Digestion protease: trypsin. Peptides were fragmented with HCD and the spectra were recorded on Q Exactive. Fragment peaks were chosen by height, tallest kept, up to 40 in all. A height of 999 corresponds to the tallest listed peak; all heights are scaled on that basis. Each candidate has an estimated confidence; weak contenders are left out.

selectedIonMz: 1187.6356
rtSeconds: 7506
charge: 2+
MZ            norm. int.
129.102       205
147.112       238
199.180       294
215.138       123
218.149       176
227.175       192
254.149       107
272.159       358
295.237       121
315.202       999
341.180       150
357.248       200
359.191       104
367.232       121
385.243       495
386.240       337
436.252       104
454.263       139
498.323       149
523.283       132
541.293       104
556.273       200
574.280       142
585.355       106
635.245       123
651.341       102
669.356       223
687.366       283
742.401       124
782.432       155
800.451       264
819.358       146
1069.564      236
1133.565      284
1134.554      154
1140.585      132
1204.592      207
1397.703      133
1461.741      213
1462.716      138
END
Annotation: 129.102 is y_1-H2O+; 147.112 is y_1+; 199.180 is a_2+; 215.138 is int IT; 218.149 is y_2+; 227.175 is b_2+; 254.149 is int ITG-H2O; 272.159 is int ITG; 315.202 is y_3+; 357.248 is a_4+; 359.191 is int TGLS; 367.232 is b_4-H2O+; 385.243 is b_4+; 498.323 is b_5+; 585.355 is b_6+; 782.432 is b_9-H2O+; 800.451 is b_9+; 1133.565 is y_11+; 1204.592 is y_12+; 1461.741 is y_15+
Peptide: IITGLSSGALASVAPMFGGELSPAK (prob. 90%)
Calculated monoisotopic mass: 2373.2614 Da
Intensity explained: 61%
Bonds covered: 11 of 24
Protein match: Hexose transporter (DASC09_048130, A0AAV5QRE7)
Residues: 167-191
Measured neutral mass: 2373.257 Da